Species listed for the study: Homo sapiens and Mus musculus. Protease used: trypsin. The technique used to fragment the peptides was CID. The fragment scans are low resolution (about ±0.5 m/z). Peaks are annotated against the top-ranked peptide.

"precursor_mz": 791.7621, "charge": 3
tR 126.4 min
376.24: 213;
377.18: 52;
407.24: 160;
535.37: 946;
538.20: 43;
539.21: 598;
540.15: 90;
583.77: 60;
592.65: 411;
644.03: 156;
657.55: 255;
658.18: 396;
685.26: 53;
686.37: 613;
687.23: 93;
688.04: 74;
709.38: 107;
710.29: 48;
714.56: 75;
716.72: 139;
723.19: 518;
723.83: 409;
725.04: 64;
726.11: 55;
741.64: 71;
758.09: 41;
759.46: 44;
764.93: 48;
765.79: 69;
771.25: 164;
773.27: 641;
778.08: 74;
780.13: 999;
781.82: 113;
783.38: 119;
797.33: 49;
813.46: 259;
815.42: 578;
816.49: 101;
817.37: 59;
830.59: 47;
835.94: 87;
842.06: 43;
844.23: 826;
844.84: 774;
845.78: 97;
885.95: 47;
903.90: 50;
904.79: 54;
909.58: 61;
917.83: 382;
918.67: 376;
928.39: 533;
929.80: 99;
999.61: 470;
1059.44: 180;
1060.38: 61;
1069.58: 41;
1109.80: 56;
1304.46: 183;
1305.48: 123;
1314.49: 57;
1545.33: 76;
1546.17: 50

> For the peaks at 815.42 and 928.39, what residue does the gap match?
Measured gap 112.97 versus residue mass 113.08: a match to leucine or isoleucine (L/I).

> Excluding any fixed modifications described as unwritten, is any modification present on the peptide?
Yes, it has a TMT 6/10/11-plex tag on the N-terminus and a TMT 6/10/11-plex tag on K16.

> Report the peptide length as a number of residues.
16 residues in total.

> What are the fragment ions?
y1 +K[+229.1629]: 376.24
y2 +Y: 539.21
y3 +F: 686.37
y4 +E: 815.42
y5 +L: 928.39
y6 +M: 1059.44
y8 +NM: 1304.46
b8: 1069.58
b8^2: 535.37
b9^2 +N: 592.65
b10 +M: 1314.49
b10^2: 658.18
b11^2 +M: 723.19
b12^2 +L: 780.13
b13^2 +E: 844.23
b14^2 +F: 917.83
b15^2 +Y: 999.61
y4-18: 797.33
y8-18^2 or y8-17^2: 644.03
b12-17^2 or b12-18^2: 771.25
y1+i: 377.18
y2+i: 540.15
y3+i: 687.23
y4+i: 816.49
y6+i: 1060.38
y8+i: 1305.48

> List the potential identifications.
[+229.1629]-RPLSVATDNMMLEFYK[+229.1629]
Conf.: firm, 99%

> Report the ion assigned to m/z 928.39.
m/z 928.39 is labelled y5, which refers to the last 5 residues (LEFYK), charge 1+.

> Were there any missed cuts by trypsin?
Count: 0.